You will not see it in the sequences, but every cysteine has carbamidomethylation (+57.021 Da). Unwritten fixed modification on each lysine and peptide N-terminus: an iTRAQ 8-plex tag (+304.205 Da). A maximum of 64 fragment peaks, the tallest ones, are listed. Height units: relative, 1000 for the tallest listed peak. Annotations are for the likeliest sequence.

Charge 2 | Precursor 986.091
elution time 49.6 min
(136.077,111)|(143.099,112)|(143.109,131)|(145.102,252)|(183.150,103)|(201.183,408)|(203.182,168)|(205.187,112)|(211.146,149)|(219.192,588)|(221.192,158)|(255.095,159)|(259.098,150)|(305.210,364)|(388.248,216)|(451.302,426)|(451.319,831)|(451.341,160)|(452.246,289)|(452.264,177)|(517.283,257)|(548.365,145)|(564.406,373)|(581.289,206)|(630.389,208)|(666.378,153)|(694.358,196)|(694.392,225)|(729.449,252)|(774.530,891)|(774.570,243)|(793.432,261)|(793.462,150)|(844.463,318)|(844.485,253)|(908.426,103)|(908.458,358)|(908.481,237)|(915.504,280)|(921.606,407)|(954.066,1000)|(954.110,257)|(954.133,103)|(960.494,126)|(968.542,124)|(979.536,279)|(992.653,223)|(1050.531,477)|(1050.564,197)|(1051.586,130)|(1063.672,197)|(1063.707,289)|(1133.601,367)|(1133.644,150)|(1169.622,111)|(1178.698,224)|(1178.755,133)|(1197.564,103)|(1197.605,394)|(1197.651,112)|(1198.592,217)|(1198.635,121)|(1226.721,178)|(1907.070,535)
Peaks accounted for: [(305.21, "intact tag"), (451.32, "y1"), (452.25, "b1"), (564.41, "y2"), (581.29, "b2"), (630.39, "y9-H2O²⁺"), (666.38, "a3"), (774.53, "y4"), (793.43, "b4"), (844.46, "b5-CH4SO"), (908.48, "b5"), (915.50, "b6-CH4SO"), (921.61, "y5"), (954.07, "prec-CH4SO²⁺"), (992.65, "y6"), (1050.53, "b7"), (1063.67, "y7"), (1133.60, "b8-CH4SO"), (1178.70, "y8"), (1197.61, "b8")]
Candidate sequences: {"M(+15.99)ELVDAAFPLLK": "very strong, 99%"}
Mods: oxidation on M1
Chemical formula: C77[13C]14H151N19[15N]2O24S
Calculated monoisotopic mass: 1970.1372 Da
Backbone bonds with an ion: 9 of 11
Residues whose order the peaks leave open: L3-V4, P9-L10

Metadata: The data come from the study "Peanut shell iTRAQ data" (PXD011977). The sample under study is from Arachis hypogaea. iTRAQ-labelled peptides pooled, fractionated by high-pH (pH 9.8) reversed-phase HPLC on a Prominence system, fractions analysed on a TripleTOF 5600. Sample conditions: run type: fraction series; material: shell; extract: high-pH reversed-phase peptide fraction; itraq channels: mixed treatment conditions. Cleavage enzyme: trypsin. What were the spectra measured on? TripleTOF 5600.